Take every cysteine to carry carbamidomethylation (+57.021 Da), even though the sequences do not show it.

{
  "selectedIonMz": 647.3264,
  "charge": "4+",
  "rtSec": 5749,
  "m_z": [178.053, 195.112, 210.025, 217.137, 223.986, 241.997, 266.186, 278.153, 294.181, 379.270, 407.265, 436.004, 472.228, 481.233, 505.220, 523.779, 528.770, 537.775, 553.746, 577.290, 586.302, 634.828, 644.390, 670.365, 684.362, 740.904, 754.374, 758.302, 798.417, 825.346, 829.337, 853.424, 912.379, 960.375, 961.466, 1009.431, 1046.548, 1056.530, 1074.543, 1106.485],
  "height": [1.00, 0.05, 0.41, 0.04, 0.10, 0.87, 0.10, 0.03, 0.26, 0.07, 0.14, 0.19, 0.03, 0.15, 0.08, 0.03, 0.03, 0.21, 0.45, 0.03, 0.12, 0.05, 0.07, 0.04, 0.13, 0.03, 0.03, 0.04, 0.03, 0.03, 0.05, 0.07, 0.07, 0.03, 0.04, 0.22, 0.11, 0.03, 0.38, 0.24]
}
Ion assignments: {"278.153": "y2 +MK", "825.346": "y7", "912.379": "y8 +S", "1009.431": "y9 +P", "505.220": "y9^2", "1106.485": "y10 +P", "553.746": "y10^2", "577.290": "b5", "961.466": "b9", "481.233": "b9^2", "1074.543": "b10 +L", "537.775": "b10^2", "586.302": "b11^2 +P", "634.828": "b12^2 +P", "684.362": "b13^2 +V", "740.904": "b14^2 +I", "472.228": "b9-H2O^2", "1056.530": "b10-H2O", "528.770": "b10-H2O^2", "1046.548": "a10", "294.181": "int(PPV)", "407.265": "int(LPPV)"}
Ranked matches: {"EGRPHGAQQLPPVIPPSSMEEAMK": "good"}
PTMs: none | Chemical formula: C111H180N32O35S2 | Error: +1.3 ppm | Share of listed intensity explained: 47% | Bond coverage: 11 of 23 | Protein: Uncharacterized protein (LtaPh_2719700, A0A640KKQ5) | Protein's organism: Leishmania tarentolae

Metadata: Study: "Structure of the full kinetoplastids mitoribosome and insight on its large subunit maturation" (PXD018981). Species listed for the study: Leishmania tarentolae and Trypanosoma cruzi cruzi. Cryo-EM study of mitoribosomes purified from the kinetoplastid parasites Leishmania tarentolae and Trypanosoma cruzi. Proteomics of the purified mitoribosome samples identifies their protein composition. The two species are analysed separately, without a treatment comparison. Proteins were proteolysed with trypsin. Mass spectrometer Q Exactive, fragmentation HCD.